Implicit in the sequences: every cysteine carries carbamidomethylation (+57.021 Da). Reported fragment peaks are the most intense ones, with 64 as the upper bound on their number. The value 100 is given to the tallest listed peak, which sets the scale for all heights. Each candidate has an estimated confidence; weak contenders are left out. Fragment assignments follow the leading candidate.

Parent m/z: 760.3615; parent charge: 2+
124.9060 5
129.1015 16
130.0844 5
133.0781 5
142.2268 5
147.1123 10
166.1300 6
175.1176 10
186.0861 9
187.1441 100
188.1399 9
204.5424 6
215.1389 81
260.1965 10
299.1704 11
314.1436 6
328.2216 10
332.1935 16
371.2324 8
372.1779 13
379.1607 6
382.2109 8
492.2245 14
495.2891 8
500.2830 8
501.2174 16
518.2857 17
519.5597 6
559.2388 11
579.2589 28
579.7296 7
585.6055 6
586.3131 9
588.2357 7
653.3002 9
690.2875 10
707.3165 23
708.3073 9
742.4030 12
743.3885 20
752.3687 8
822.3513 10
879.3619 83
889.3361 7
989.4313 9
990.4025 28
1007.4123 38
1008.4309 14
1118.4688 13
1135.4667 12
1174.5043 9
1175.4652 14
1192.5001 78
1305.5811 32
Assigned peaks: {"y1-18": 129.1015, "y1-17": 130.0844, "y1": 147.1123, "int. GQ": 186.0861, "a2": 187.1441, "b2": 215.1389, "int. IGQ": 299.1704, "int. GQQ": 314.1436, "b3": 328.2216, "y3": 332.1935, "y4": 492.2245, "b5-18": 495.2891, "y10-18^2+": 559.2388, "y5": 579.2589, "y11-17^2+": 588.2357, "y12^2+": 653.3002, "y6-17": 690.2875, "y6": 707.3165, "y7": 822.3513, "y8": 879.3619, "y9-17": 990.4025, "y9": 1007.4123, "y10-17": 1118.4688, "y10": 1135.4667, "y11-18": 1174.5043, "y11-17": 1175.4652, "y11": 1192.5001, "y12": 1305.5811}
Suggested sequence: TIIGQQGDQSCANK, 0.99
PTMs: only the fixed ones
Precursor mass error: -0.8 ppm
Intensity explained: 74%
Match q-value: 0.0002
Protein match: Replication factor C subunit 1 (RFC1, P35251)
Protein positions: 597-610
Protein's organism: Homo sapiens

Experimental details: The biological source of the sample is Homo sapiens. Experimental condition: strain: HEK293T; material: cells; genotype: 3x-FLAG empty vector; treatment: anti-FLAG pull-down; extract: anti-FLAG immunoprecipitation. The peptides result from digestion with trypsin. The instrument in this experiment was Orbitrap Fusion; ions were fragmented by HCD.